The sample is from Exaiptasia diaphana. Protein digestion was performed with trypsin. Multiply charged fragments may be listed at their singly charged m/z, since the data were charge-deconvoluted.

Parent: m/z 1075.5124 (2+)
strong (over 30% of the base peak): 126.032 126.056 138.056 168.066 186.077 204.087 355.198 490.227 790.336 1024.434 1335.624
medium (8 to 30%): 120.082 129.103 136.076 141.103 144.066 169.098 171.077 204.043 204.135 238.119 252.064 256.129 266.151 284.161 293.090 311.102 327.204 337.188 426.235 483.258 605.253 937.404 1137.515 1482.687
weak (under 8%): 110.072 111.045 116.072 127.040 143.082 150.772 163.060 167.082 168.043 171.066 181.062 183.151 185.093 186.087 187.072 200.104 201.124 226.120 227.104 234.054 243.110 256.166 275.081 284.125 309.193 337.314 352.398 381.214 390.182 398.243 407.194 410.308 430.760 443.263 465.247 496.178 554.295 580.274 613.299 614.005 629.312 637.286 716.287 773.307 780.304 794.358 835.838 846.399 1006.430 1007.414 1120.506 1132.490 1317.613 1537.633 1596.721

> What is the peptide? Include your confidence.
APSVAQNFPTLSFGQDGNDGK
Confidence in the match: very strong, 99%
Also possible: none

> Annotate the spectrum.
immonium F: 120.082
y1-H2O: 129.103
a2: 141.103
b2: 169.098
y2: 204.135
b3-H2O: 238.119
b3: 256.129
PSV-H2O internal: 266.151
PSV internal: 284.161
a4: 327.204
b4-H2O: 337.188
b4: 355.198
a5: 398.243
b5: 426.235
PSVAQ internal: 483.258
y5: 490.227
b6: 554.295
y6: 605.253
y7-NH3: 716.287
y8-NH3: 773.307
y8: 790.336
y9: 937.404
y10-H2O: 1006.430
y10-NH3: 1007.414
y10: 1024.434
y11: 1137.515
y13-H2O: 1317.613
y13: 1335.624
y14: 1482.687
y15: 1596.721

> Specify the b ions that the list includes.
b2, b3, b4, b5 and b6.

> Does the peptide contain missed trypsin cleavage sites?
Zero missed sites.